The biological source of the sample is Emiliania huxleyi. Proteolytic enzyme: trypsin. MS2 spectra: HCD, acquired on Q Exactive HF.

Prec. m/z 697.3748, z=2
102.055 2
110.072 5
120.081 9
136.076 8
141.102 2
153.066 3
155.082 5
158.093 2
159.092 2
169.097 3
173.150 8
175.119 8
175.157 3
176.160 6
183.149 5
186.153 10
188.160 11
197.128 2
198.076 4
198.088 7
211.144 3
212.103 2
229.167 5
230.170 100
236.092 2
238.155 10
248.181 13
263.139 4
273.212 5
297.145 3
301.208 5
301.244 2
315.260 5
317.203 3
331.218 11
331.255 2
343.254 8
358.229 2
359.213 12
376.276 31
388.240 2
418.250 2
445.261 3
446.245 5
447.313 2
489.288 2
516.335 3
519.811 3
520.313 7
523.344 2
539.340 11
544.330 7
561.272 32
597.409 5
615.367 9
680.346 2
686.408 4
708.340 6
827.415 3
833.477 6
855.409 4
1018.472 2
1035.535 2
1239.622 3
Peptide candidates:
1. [TMT6plex]-ESDFFYK[TMT6plex]: 99%
Modifications: a TMT 6/10/11-plex tag on the N-terminus and a TMT 6/10/11-plex tag on K7 | Formula: C61[13C]8H98N10[15N]2O18 | Precursor mass error: +1.4 ppm | Source protein: Ribosomal protein L19 (rpl19, Q4G3E5) | Precursor neutral mass: 1392.735 Da | Stretches of unproven order: none
Fragment ions: 102.055 imm E, 120.081 imm F, 136.076 imm Y, 230.170 intact tag, 331.218 a(1), 359.213 b(1), 376.276 y(1), 418.250 a(2), 446.245 b(2), 539.340 y(2), 561.272 b(3), 680.346 a(4), 686.408 y(3), 708.340 b(4), 827.415 a(5), 833.477 y(4), 855.409 b(5), 1018.472 b(6), 1035.535 y(6)